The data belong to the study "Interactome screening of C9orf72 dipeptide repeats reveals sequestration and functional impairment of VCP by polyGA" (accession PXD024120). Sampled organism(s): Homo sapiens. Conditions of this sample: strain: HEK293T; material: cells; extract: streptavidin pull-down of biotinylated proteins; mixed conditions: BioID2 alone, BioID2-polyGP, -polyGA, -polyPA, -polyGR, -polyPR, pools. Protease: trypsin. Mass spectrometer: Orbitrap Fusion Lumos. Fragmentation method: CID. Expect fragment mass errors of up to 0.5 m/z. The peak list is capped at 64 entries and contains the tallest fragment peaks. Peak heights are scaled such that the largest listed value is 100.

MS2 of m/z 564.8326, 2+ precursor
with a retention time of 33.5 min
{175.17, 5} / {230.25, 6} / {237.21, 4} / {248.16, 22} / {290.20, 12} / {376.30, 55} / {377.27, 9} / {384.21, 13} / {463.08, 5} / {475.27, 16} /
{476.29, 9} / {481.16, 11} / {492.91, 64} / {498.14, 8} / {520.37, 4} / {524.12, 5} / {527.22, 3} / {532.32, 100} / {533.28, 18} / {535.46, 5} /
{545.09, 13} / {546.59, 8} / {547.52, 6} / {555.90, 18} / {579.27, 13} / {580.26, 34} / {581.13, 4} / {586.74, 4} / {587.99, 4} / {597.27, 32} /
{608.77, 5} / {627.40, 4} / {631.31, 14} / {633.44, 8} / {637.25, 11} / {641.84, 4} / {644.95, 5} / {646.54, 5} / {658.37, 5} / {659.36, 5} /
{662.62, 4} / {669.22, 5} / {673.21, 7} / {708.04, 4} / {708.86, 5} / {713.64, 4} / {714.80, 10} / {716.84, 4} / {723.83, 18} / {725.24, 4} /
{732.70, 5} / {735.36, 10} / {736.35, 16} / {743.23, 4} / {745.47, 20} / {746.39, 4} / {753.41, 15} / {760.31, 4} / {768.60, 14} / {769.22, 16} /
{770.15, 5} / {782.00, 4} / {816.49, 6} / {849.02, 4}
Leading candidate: GSPAANVGVK[TMT6plex], probability 99%
Modified residues: a TMT 6/10/11-plex tag on K10; Matched intensity: 64%; Backbone bonds with an ion: 7 of 9; Protein: Transthyretin (TTR, O46375); Protein positions: 42-51; Protein's organism: Bos taurus; Measured neutral mass: 1127.651 Da; Stretches of unproven order: G1-S2, P3-A4
Identified fragments: y_1 +K[TMT6plex] at 376.30 | y_2 +V at 475.27 | y_3 +G at 532.32 | y_4 +V at 631.31 | y_5 +N at 745.47 | y_6 +A at 816.49 | y_8²⁺ +PA at 492.91 | b_5 at 384.21 | b_6 +N at 498.14 | b_7 +V at 597.27 | b_9 +GV at 753.41 | b_6-NH3 at 481.16 | b_7-H2O at 579.27 | b_7-NH3 at 580.26 | b_8-NH3 at 637.25 | b_9-H2O at 735.36 | b_9-NH3 at 736.35 | precursor-H2O²⁺ at 555.90 | y_1 M+1 at 377.27 | y_3 M+1 at 533.28 | b_7-NH3 M+1 at 581.13 | y_5 M+1 at 746.39